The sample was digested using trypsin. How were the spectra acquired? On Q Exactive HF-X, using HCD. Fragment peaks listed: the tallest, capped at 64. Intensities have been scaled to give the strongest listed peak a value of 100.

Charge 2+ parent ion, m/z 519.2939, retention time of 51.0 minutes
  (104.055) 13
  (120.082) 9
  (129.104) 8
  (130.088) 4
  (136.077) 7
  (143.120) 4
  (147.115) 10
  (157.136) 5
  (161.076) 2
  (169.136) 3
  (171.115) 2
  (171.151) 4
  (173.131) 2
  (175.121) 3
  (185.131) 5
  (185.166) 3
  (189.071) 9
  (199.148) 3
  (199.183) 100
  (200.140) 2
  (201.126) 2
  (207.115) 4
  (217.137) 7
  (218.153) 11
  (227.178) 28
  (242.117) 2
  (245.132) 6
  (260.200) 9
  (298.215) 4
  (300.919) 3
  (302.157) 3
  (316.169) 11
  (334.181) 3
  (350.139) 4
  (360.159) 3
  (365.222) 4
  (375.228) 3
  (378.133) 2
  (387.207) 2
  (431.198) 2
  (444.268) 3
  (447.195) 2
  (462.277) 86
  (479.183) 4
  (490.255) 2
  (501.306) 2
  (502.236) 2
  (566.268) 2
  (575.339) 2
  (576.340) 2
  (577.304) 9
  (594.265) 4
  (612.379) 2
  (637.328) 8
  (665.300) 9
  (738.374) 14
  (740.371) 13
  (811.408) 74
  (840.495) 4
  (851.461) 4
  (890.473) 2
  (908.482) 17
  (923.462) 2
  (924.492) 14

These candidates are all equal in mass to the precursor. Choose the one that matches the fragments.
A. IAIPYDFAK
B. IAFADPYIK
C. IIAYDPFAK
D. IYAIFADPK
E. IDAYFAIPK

C. Matched b and y ions: 7 for A, 4 for B, 10 for C, 3 for D and 2 for E.

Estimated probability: 99%
Interpreted peaks: 120.082 imm. F, 129.104 y1-18, 130.088 y1-17, 136.077 imm. Y, 147.115 y1, 157.136 internal IA-28, 185.131 internal IA, 199.183 a2, 200.140 y2-18, 201.126 y2-17, 217.137 internal PF-28, 218.153 y2, 227.178 b2, 245.132 internal PF, 298.215 b3, 316.169 internal PFA, 350.139 internal AYD, 360.159 internal DPF, 365.222 y3, 431.198 internal DPFA, 444.268 y4-18, 447.195 internal AYDP, 462.277 y4, 577.304 y5, 740.371 y6, 811.408 y7, 924.492 y8
Likely co-fragmented peptide: MGLTFDDIK/2 at m/z 520.27, with 189.071 b2, 260.200 y2, 302.157 b3, 375.228 y3, 490.255 y4, 637.328 y5, 665.300 b6, 738.374 y6, 851.461 y7, 908.482 y8